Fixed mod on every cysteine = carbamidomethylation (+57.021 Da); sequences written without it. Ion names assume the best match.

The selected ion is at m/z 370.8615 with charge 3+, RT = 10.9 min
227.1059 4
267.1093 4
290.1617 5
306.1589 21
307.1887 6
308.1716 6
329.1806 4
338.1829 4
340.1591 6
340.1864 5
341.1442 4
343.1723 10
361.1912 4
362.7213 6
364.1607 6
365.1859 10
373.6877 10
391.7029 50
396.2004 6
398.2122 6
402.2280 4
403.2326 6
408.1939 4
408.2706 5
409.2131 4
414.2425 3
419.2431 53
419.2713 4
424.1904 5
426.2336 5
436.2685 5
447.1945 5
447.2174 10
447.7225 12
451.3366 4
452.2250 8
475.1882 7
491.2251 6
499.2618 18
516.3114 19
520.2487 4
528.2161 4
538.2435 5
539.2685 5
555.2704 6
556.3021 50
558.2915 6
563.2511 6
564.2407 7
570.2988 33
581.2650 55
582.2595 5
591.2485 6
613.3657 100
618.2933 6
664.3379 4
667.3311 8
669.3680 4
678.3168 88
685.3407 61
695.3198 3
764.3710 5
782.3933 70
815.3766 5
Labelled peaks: y2 +MR = 306.1589; y3 +I = 419.2431; y4 +H = 556.3021; y5 +E = 685.3407; y5++ = 343.1723; y6 +P = 782.3933; y6++ = 391.7029; b3 +KAE = 329.1806; b4 +P = 426.2336; b5 +E = 555.2704; y4-NH3 = 539.2685; y5-H2O = 667.3311; y7-H2O++ = 447.2174; b4-NH3 = 409.2131; b5-NH3 = 538.2435; prec-NH3+++ = 365.1859; internal EH = 267.1093; internal PEH = 364.1607
Candidates:
  KAEPEHIMR (0.99)
Calculated monoisotopic mass: 1109.5652 Da
Precursor mass error: -2.2 ppm
Matched intensity: 42%
Backbone bonds with an ion: 5 of 8
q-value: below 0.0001
From protein: Cysteine--tRNA ligase (cysS, A0ABY0LMX5)
Protein positions: 206-214

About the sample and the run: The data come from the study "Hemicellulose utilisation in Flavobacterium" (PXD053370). Sample from Flavobacterium sp. F52. Sample conditions: strain: DSM2064 (UW101); material: whole cells; medium: minimal A medium with xyloglucan. Digestion enzyme: trypsin. Acquired on Orbitrap Fusion.